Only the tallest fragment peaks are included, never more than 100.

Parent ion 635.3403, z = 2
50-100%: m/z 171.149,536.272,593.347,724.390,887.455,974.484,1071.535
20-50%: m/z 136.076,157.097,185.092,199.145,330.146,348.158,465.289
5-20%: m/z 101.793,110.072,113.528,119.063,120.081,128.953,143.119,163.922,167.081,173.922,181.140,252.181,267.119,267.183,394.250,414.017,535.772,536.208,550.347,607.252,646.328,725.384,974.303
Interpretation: VVPSYMQAVNR[Label:13C(6)]
ID confidence: 99%
PTMs: a heavy SILAC label on R11; Mass error: +1.4 ppm; Intensity explained: 84%; Cleavages seen: 8 of 10; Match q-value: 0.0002; Protein match: Importin-4 (IPO4, Q8TEX9); Species: Homo sapiens
Fragment annotation: Imm-Y = 136.076, int. PS-28 = 157.097, int. PS-18 = 167.081, a2 = 171.149, y1 = 181.140, int. PS = 185.092, b2 = 199.145, int. PSY-18 = 330.146, int. PSY = 348.158, y3 = 394.250, y4 = 465.289, y9^2 = 536.272, y5 = 593.347, int. PSYMQ = 607.252, y6 = 724.390, y7 = 887.455, y8 = 974.484, y9 = 1071.535

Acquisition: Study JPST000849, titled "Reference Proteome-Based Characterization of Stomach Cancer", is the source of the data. Source organism: Homo sapiens. Sample conditions: strain: SNU-1; material: cells; health: stomach cancer; fraction: fraction 7. The digest was prepared with trypsin. Mass spectrometer: Q Exactive. Fragmentation method: HCD.